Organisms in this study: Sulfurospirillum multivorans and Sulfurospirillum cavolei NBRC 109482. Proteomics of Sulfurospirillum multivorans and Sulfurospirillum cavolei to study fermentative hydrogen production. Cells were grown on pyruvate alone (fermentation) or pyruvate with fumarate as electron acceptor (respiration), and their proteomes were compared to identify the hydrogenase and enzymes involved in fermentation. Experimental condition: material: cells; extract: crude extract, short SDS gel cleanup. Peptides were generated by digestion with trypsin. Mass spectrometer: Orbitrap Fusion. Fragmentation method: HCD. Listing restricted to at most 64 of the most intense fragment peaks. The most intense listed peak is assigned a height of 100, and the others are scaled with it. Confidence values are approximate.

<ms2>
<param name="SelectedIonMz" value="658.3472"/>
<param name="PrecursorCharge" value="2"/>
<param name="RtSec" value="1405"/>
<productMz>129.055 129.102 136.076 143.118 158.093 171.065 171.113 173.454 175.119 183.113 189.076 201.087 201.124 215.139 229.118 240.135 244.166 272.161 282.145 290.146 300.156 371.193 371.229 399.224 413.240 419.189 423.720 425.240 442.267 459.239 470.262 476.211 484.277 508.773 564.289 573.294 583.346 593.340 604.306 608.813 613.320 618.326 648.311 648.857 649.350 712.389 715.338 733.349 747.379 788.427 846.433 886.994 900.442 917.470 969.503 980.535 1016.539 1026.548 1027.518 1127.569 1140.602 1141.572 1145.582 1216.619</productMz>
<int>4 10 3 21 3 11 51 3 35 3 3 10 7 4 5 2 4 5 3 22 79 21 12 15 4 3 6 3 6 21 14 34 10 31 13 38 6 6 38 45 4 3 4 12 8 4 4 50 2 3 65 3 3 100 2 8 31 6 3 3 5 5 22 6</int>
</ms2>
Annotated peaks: 917.470 = y8, 300.156 = b3, 846.433 = y7, 171.113 = b2, 733.349 = y6, 608.813 = y11^2, 604.306 = y5, 573.294 = y10^2, 175.119 = y1, 476.211 = y4, 508.773 = y9^2, 1016.539 = y9, 1145.582 = y10, 290.146 = y2, 371.193 = int. AEVA, 459.239 = y8^2, 143.118 = a2, 399.224 = b4, 470.262 = b5, 564.289 = y10-18^2, 371.229 = a4, 201.087 = int. AE, 201.124 = int. EV-28, 423.720 = y7^2, 583.346 = b6, 1026.548 = b10, 442.267 = a5, 1216.619 = y11, 272.161 = a3, 229.118 = int. EV, 1141.572 = b11, 715.338 = y6-18, 413.240 = int. EVAL, 712.389 = b7, 1127.569 = y10-18, 158.093 = y1-17, 419.189 = y3, 900.442 = y8-17, 282.145 = b3-18
Proposed peptides:
  VAEVALEKGEDR 99%
PTMs: none
Calculated mass: 1314.6779 Da
Precursor error: +1.4 ppm
Share of listed intensity explained: 87%
Cleavages seen: 11 of 11
From protein: Diaminopimelate decarboxylase (lysA, A0AA86DYE5)
Position in protein: 371-382